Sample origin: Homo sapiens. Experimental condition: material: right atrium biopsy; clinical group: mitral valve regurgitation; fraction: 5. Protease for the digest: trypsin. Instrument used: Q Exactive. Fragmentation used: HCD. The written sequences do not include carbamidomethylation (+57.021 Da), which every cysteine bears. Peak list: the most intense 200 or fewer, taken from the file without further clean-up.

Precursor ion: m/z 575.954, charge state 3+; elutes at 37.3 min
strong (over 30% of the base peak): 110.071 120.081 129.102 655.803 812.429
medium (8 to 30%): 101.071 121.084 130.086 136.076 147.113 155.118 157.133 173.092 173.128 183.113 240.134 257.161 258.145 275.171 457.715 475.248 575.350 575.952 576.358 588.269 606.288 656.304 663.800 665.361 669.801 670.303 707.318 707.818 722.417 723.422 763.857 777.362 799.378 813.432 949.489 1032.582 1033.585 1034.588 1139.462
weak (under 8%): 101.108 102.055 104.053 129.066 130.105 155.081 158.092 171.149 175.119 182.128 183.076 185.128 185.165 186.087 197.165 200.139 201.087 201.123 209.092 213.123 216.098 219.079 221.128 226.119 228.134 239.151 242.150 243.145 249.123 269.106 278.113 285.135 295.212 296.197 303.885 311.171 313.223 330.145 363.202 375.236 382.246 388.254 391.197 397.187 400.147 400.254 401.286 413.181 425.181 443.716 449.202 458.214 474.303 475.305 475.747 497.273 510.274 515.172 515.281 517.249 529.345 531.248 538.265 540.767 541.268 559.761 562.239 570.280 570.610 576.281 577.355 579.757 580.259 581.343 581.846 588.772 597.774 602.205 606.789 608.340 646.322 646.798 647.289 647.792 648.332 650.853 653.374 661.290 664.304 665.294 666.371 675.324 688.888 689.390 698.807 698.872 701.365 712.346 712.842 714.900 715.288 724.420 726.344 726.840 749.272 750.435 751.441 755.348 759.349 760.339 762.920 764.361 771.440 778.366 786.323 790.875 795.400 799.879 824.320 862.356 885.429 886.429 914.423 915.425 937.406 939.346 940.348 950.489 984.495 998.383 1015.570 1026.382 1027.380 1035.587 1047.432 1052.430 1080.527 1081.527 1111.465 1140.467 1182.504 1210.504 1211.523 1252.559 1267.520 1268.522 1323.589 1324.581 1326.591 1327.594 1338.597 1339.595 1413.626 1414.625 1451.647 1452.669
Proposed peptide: KALSN(+0.98)MMHFGGYIQK
Assignment confidence: secure
Runners-up: none in contention
Mods: deamidation on N5
Chemical formula: C77H120N20O21S2
Calculated mass: 1724.8378 Da
Cleavages seen: 14 of 14
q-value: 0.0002
From protein: Troponin T, cardiac muscle (TNNT2, P45379)
Protein positions: 186-200
Species: Homo sapiens
Identified fragments:
* 147.113 = y1
* 275.171 = y2
* 388.254 = y3
* 608.340 = y5
* 665.361 = y6
* 812.429 = y7
* 949.489 = y8
* 475.248 = y8^2+
* 1080.527 = y9
* 540.767 = y9^2+
* 606.288 = y10^2+
* 1326.591 = y11
* 663.800 = y11^2+
* 1413.626 = y12
* 707.318 = y12^2+
* 763.857 = y13^2+
* 799.378 = y14^2+
* 200.139 = b2
* 313.223 = b3
* 400.254 = b4
* 515.281 = b5
* 258.145 = b5^2+
* 646.322 = b6
* 777.362 = b7
* 914.423 = b8
* 457.715 = b8^2+
* 531.248 = b9^2+
* 559.761 = b10^2+
* 588.269 = b11^2+
* 1338.597 = b12
* 669.801 = b12^2+
* 726.344 = b13^2+
* 129.102 = y1-18
* 130.086 = y1-17
* 257.161 = y2-18
* 648.332 = y6-17
* 795.400 = y7-17
* 597.774 = y10-17^2+
* 698.807 = y12-17^2+
* 755.348 = y13-17^2+
* 182.128 = b2-18
* 183.113 = b2-17
* 295.212 = b3-18
* 296.197 = b3-17
* 382.246 = b4-18
* 497.273 = b5-18
* 759.349 = b7-18
* 760.339 = b7-17
* 449.202 = b8-17^2+
* 579.757 = b11-17^2+
* 661.290 = b12-17^2+
* 101.108 = a1
* 886.429 = a8
* 570.280 = prec-17^3+
* 575.952 = prec^3+
* 157.133 = int(AL-28)
* 173.128 = int(LS-28)
* 185.128 = int(AL)
* 201.123 = int(LS)
* 242.150 = int(IQ)
* 269.106 = int(MH)
* 278.113 = int(GGY)
* 285.135 = int(HF)
* 391.197 = int(GGYI)
* 400.147 = int(MMH)
* 425.181 = int(FGGY)
* 515.172 = int(N(+0.98)MMH)
* 101.071 = Imm-Q
* 104.053 = Imm-M
* 110.071 = Imm-H
* 120.081 = Imm-F
* 136.076 = Imm-Y
* 121.084 = Imm-F 13C
* 130.105 = y1-18 13C
* 458.214 = b8^2+ 13C
* 475.747 = y8^2+ 13C
* 541.268 = y9^2+ 13C
* 570.610 = prec-17^3+ 13C
* 580.259 = b11-17^2+ 13C
* 588.772 = b11^2+ 13C
* 606.789 = y10^2+ 13C
* 664.304 = y11^2+ 13C
* 670.303 = b12^2+ 13C
* 707.818 = y12^2+ 13C
* 726.840 = b13^2+ 13C
* 764.361 = y13^2+ 13C
* 778.366 = b7 13C
* 799.879 = y14^2+ 13C
* 813.432 = y7 13C
* 915.425 = b8 13C
* 950.489 = y8 13C
* 1081.527 = y9 13C
* 1327.594 = y11 13C
* 1339.595 = b12 13C
* 1414.625 = y12 13C